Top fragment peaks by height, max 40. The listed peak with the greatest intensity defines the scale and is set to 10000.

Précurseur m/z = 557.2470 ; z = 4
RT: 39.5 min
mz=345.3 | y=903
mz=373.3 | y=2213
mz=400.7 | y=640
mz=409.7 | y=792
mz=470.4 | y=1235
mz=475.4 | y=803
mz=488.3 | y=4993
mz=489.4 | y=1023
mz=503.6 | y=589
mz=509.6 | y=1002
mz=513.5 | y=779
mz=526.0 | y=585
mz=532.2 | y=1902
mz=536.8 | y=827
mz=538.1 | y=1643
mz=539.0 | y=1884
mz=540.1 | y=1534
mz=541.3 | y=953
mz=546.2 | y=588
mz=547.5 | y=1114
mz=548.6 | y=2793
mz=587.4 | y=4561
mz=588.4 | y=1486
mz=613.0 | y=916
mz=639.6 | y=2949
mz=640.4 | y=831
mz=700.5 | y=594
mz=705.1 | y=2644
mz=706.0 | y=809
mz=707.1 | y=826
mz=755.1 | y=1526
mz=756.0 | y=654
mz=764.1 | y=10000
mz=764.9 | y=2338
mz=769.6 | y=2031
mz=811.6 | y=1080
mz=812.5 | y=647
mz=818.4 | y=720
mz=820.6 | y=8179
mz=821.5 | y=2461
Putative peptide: STHM[Oxidation]TDEMDKYGNIVDPEK (0.95)
Modified residues: oxidation on M4 | Molecular formula: C92H144N24O36S2 | Explained intensity: 65% | Bond coverage: 8 of 18 | Protein: Listeria/Bacterioides repeat-containing protein (SAMN02745229_03511, A0A1M6DFM6) | Taxon: Butyrivibrio fibrisolvens | Measured neutral mass: 2224.959 Da | Order not fixed by the main ion series: S1-D6, D9-G12, P17-K19
Annotated peaks: 345.3 [b6(2+)], 373.3 [y3], 409.7 [b7(2+)], 470.4 [y12(3+) or y4-H2O], 475.4 [b8(2+)], 488.3 [y4], 489.4 [y4+i], 513.5 [y13(3+)], 547.5 [b14(3+)], 587.4 [y5], 588.4 [y5+i], 639.6 [y11(2+)], 700.5 [y6], 705.1 [y12(2+)], 707.1 [b12(2+)], 764.1 [b13(2+)], 769.6 [y13(2+)], 818.4 [b7], 820.6 [b14(2+)]

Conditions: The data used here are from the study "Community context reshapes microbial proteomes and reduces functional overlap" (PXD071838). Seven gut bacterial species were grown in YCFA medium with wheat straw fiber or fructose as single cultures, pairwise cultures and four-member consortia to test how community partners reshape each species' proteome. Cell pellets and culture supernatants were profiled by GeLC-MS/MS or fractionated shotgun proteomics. Digestion of the proteins employed trypsin. The fragments were produced by CID. Fragment m/z values are accurate only to about 0.5.